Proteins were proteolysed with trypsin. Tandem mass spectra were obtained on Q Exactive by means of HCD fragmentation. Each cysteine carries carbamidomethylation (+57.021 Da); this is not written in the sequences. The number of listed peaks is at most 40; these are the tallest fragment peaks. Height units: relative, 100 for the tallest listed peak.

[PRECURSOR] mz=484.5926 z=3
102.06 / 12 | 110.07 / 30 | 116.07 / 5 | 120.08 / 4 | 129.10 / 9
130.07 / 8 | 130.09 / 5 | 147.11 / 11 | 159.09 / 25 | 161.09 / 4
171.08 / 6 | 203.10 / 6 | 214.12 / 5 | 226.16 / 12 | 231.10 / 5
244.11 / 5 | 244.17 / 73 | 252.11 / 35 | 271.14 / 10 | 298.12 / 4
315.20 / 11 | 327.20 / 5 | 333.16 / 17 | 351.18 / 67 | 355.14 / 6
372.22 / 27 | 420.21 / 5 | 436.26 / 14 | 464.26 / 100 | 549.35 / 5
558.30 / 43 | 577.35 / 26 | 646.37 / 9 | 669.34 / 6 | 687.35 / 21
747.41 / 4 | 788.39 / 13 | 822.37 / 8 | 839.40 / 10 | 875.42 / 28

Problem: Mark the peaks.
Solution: imm. E 102.06; imm. H 110.07; y1-H2O 129.10; y1-NH3 130.09; y1 147.11; imm. W 159.09; int(TE-CO) 203.10; int(NV) 214.12; y2-H2O 226.16; int(TE) 231.10; int(WG) 244.11; y2 244.17; b2 252.11; y5-NH3^2 271.14; y3 315.20; int(NVL) 327.20; b3-H2O 333.16; b3 351.18; y4 372.22; a4 436.26; b4 464.26; a5 549.35; y5 558.30; b5 577.35; b6-H2O 646.37; y6-H2O 669.34; y6 687.35; b7-H2O 747.41; y7 788.39; y8 875.42

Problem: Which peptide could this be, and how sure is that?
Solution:
1) HNVLISTEWGAPK | 99%